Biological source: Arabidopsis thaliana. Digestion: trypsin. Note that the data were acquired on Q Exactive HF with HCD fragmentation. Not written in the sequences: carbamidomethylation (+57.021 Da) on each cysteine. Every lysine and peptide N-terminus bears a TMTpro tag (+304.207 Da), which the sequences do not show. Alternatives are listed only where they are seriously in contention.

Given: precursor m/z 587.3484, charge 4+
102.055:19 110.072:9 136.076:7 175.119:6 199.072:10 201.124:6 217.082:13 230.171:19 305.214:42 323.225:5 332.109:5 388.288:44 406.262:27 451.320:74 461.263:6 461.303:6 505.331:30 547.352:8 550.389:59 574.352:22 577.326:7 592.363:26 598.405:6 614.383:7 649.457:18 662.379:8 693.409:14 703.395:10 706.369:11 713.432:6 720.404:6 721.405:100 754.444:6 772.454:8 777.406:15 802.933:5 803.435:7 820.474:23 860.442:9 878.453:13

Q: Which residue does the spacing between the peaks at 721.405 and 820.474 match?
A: The spacing comes out at 99.069. That corresponds to valine (V), residue mass 99.068.

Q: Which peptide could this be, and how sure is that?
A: TVSEVTDDNKVVK - confident

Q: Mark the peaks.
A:
102.055 → imm(E)
199.072 → int SE-H2O
201.124 → int VT
217.082 → int SE
305.214 → tag ion
332.109 → int TDD
406.262 → b1
451.320 → y1
505.331 → b2
547.352 → int NK
550.389 → y2
574.352 → b3-H2O
592.363 → b3
598.405 → y5++
649.457 → y3
662.379 → int DNK
693.409 → a4
703.395 → b4-H2O
713.432 → y7++
721.405 → b4
820.474 → b5
Probable co-eluting peptide: ANSEATLGTYK (3+), giving b3 577.326, y2 614.383, b4 706.369, y4 772.454, b5 777.406, b6 878.453